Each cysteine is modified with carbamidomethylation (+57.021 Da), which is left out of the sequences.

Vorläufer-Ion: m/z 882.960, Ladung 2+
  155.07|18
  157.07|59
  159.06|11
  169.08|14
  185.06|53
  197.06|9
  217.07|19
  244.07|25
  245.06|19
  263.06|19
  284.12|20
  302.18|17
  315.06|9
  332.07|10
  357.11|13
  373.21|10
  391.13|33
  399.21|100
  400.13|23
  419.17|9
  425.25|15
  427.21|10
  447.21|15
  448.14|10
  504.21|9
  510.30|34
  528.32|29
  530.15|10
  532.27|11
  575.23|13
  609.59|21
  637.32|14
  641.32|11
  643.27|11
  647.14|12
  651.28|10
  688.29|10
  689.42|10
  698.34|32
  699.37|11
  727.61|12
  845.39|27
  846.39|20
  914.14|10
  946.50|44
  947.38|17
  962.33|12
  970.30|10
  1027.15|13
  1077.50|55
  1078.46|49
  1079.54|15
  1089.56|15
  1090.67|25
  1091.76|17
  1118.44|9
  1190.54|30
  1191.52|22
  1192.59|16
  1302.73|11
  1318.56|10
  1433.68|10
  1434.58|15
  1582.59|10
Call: AIFDQLMTFGIEPFK[Label:13C(6)15N(2)]
Confidence in the match: 99%
Calculated mass: 1763.9048 Da
Share of listed intensity explained: 54%
From protein: Condensin complex subunit 3 (NCAPG, Q9BPX3)
Measured neutral mass: 1763.905 Da
Residues the ladder does not order: A1-I2
Peak assignments:
  155.07|18 y1+
  157.07|59 a2+
  159.06|11 n/a
  169.08|14 n/a
  185.06|53 b2+
  197.06|9 n/a
  217.07|19 n/a
  244.07|25 n/a
  245.06|19 n/a
  263.06|19 n/a
  284.12|20 y2-H2O+
  302.18|17 y2+
  315.06|9 n/a
  332.07|10 b3+
  357.11|13 n/a
  373.21|10 n/a
  391.13|33 n/a
  399.21|100 y3+
  400.13|23 y3+ iso1
  419.17|9 a4+
  425.25|15 n/a
  427.21|10 n/a
  447.21|15 b4+
  448.14|10 n/a
  504.21|9 n/a
  510.30|34 y4-H2O+
  528.32|29 y4+
  530.15|10 n/a
  532.27|11 n/a
  575.23|13 b5+
  609.59|21 n/a
  637.32|14 n/a
  641.32|11 y5+
  643.27|11 n/a
  647.14|12 n/a
  651.28|10 n/a
  688.29|10 b6+
  689.42|10 n/a
  698.34|32 y6+
  699.37|11 y6+ iso1
  727.61|12 n/a
  845.39|27 y7+
  846.39|20 n/a
  914.14|10 n/a
  946.50|44 y8+
  947.38|17 y8+ iso1
  962.33|12 n/a
  970.30|10 n/a
  1027.15|13 n/a
  1077.50|55 y9+
  1078.46|49 n/a
  1079.54|15 n/a
  1089.56|15 n/a
  1090.67|25 n/a
  1091.76|17 n/a
  1118.44|9 n/a
  1190.54|30 y10+
  1191.52|22 y10+ iso1
  1192.59|16 n/a
  1302.73|11 n/a
  1318.56|10 y11+
  1433.68|10 y12+
  1434.58|15 n/a
  1582.59|10 n/a

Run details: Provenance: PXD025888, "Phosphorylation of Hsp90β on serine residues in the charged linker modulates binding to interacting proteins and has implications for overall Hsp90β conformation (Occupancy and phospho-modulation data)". The sample is from Homo sapiens. Instrument used: Orbitrap Fusion. Fragments were measured at unit resolution, so match them within 0.5 m/z.